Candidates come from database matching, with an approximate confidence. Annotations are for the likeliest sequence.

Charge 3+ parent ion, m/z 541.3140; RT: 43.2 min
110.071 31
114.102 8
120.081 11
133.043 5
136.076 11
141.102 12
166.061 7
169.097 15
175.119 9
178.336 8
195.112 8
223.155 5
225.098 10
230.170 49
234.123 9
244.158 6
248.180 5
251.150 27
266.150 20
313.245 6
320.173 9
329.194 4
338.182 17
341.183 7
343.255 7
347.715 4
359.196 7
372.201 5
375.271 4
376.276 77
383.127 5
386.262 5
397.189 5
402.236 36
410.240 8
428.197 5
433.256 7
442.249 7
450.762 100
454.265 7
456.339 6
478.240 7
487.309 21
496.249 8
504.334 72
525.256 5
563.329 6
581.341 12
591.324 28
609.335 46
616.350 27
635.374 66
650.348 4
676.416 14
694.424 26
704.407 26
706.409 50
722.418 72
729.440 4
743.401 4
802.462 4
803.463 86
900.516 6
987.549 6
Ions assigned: 376.276 y1 +K[+229.1629], 504.334 y2 +Q, 635.374 y3 +M, 706.409 y4 +A, 803.463 y5 +P, 402.236 y5²⁺, 900.516 y6 +P, 450.762 y6²⁺, 251.150 b2 +IH, 338.182 b3 +S, 609.335 b6 +ITG, 722.418 b7 +L, 410.240 b8²⁺ +P, 487.309 y2-NH3, 244.158 y2-NH3²⁺, 442.249 y6-NH3²⁺, 320.173 b3-H2O, 433.256 b4-H2O, 591.324 b6-H2O, 704.407 b7-H2O, 223.155 a2, 581.341 a6, 694.424 a7, 141.102 int PA-CO, 169.097 int PA, 195.112 int PP, 225.098 int HS, 266.150 int PPA, 397.189 int PPAM, 428.197 int PAMQ, 110.071 immonium H, 230.170 cleaved tag
Best hit: IHSITGLPPAMQK[+229.1629] (0.99)
Mods: a TMT 6/10/11-plex tag on K13
Chemical formula: C70[13C]4H125N18[15N]O19S
Explained intensity: 81%
Bond coverage: 9 of 12
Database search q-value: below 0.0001
From protein: Ubiquitin domain-containing protein UBFD1 (UBFD1, O14562)
Residues: 114-126
Order not fixed by the main ion series: I1-H2, I4-G6

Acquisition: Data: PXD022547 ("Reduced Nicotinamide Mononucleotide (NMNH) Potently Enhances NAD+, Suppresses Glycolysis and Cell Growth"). The sample comes from Homo sapiens. Recorded for this sample: material: cultured cells. The peptides come from proteins digested with trypsin. MS2 spectra: HCD, acquired on Orbitrap Fusion Lumos.